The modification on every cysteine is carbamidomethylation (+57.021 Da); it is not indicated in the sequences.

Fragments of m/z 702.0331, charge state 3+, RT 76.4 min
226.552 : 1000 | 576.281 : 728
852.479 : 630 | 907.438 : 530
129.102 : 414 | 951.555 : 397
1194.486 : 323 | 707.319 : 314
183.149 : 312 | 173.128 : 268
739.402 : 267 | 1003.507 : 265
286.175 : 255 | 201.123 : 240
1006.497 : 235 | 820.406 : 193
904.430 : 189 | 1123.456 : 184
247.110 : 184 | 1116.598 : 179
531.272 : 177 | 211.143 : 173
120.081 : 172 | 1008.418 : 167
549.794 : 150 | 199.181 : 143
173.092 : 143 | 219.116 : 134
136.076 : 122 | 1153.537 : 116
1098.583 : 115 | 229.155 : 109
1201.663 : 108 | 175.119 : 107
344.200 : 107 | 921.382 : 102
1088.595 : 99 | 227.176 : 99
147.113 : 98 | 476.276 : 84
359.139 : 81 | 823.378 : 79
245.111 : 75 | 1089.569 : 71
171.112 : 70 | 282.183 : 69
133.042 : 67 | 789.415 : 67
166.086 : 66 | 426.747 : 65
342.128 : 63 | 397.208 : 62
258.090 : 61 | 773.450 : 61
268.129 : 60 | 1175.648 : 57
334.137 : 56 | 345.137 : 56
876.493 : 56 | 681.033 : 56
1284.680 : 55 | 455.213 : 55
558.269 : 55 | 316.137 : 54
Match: IGVKPEDIVM[Oxidation]VSIMPCTAK
Probability correct: 99%
Other contenders: -
Formula: C91H158N22O28S3; Error: -0.2 ppm; Bond coverage: 10 of 18; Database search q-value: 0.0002; Protein match: 4Fe-4S dicluster domain-containing protein (CBS1_09600, A0ABX5QU33); Precursor neutral mass: 2103.077 Da; Residues the ladder does not order: I1-G2, V3-D7, P15-A18
What each peak is: [(129.10, "y1-H2O"), (133.04, "Imm-C(cam)"), (147.11, "y1"), (171.11, "b2"), (201.12, "y2-NH3"), (342.13, "int. PED"), (359.14, "int. PCT"), (426.75, "b8(2+)"), (455.21, "int. PEDI"), (476.28, "b9(2+)"), (549.79, "b10(2+)"), (558.27, "y5-H2O"), (576.28, "y5"), (707.32, "y6"), (739.40, "b7"), (820.41, "y7"), (852.48, "b8"), (907.44, "y8"), (951.56, "b9"), (1006.50, "y9"), (1098.58, "b10"), (1153.54, "y10"), (1284.68, "b12")]

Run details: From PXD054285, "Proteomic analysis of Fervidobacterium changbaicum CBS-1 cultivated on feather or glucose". Material from Fervidobacterium changbaicum was analysed. Experimental condition: strain: CBS-1; genome: CP026721. Proteins were subjected to digestion with trypsin. Instrument for these spectra: Orbitrap Exploris 480.